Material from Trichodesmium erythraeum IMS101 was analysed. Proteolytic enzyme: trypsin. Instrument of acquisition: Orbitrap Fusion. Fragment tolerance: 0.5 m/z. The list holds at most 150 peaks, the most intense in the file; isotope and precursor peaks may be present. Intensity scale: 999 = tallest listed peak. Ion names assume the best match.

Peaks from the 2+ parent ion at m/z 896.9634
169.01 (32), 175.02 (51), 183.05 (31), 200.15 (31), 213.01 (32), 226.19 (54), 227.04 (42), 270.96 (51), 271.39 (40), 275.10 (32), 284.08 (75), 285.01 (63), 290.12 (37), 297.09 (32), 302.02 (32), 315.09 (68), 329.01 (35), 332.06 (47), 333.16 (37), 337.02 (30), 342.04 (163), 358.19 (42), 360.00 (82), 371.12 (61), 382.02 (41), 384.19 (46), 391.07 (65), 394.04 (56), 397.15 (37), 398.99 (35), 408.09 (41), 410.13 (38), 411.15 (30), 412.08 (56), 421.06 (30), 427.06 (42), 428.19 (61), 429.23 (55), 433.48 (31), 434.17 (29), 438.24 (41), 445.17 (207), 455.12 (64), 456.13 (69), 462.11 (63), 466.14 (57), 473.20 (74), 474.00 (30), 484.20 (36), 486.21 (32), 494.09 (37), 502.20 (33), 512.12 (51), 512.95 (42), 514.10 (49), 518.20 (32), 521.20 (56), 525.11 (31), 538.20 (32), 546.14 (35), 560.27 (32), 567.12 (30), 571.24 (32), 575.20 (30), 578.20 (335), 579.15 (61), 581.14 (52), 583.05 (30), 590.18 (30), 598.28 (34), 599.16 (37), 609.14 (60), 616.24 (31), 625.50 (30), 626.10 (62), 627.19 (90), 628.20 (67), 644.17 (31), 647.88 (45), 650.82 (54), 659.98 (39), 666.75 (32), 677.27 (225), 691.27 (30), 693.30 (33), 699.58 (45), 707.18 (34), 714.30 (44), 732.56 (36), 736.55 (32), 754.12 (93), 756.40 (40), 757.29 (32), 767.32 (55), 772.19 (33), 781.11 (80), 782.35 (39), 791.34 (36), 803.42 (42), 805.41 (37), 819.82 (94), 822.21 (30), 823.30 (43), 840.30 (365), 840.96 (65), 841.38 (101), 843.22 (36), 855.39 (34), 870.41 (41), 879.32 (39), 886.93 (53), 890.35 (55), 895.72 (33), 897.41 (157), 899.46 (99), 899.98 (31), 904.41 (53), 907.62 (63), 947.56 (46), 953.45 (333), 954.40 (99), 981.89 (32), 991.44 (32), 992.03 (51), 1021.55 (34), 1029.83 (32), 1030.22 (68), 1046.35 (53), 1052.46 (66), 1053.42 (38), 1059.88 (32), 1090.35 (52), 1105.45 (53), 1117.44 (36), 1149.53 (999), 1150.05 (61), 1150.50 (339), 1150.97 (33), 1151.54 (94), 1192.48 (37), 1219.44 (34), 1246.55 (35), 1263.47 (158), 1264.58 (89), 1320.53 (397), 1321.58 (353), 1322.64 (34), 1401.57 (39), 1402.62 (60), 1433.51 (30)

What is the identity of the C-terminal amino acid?
R = arginine.

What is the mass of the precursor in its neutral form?
1791.912 Da, calculated as (m/z − 1.00728) × 2.

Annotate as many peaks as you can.
- 175.02: y1
- 275.10: a4
- 315.09: y3-H2O
- 332.06: a5
- 342.04: b5-H2O
- 360.00: b5
- 434.17: y4
- 445.17: a6
- 455.12: b6-H2O
- 473.20: b6
- 474.00: b6+i
- 502.20: a7
- 512.12: b7-H2O
- 521.20: y5
- 578.20: y6
- 579.15: y6+i
- 616.24: a8
- 627.19: b8-NH3
- 644.17: b8
- 677.27: y7
- 840.30: y8 or b10
- 953.45: y9
- 954.40: y9+i
- 1052.46: y10
- 1053.42: y10+i
- 1149.53: y11
- 1246.55: y12-NH3
- 1263.47: y12
- 1264.58: y12+i
- 1320.53: y13
- 1321.58: y13+i

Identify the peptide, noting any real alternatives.
SGASGIGNPVLYVGSTTGR (very high, 99%)

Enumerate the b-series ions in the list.
b5, b6 and b8.

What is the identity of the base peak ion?
The peak at m/z 1149.53 is y11: the last 11 residues (PVLYVGSTTGR), charge 1+.